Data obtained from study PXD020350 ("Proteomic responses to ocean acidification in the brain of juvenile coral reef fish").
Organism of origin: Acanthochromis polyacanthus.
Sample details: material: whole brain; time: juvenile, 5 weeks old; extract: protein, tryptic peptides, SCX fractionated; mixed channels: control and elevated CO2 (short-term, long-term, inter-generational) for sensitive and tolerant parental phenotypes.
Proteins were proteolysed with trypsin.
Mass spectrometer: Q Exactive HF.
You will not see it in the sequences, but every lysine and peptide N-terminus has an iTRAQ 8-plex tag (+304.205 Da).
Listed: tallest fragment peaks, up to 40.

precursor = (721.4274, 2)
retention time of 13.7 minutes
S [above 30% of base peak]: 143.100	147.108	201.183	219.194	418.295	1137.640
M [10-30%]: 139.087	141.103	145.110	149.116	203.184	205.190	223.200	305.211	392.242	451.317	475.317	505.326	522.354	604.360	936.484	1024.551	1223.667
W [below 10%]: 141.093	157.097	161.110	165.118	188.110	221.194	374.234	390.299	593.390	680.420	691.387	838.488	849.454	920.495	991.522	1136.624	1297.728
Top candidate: LGESASAAK (99%)
PTMs: only the fixed ones
Molecular formula: C48[13C]14H108N16[15N]2O20
Error: +0.3 ppm
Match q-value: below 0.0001
From protein: Sidoreflexin (A0A3Q1GE95)
Location: 251-259
Order not shown by the fragments: none
Annotated peaks: cleaved tag at 305.211; a1 at 390.299; b1 at 418.295; y1 at 451.317; b2 at 475.317; y2-NH3 at 505.326; y2 at 522.354; y3 at 593.390; b3 at 604.360; y4 at 680.420; b4 at 691.387; y6 at 838.488; b6 at 849.454; b7 at 920.495; b8 at 991.522; y8 at 1024.551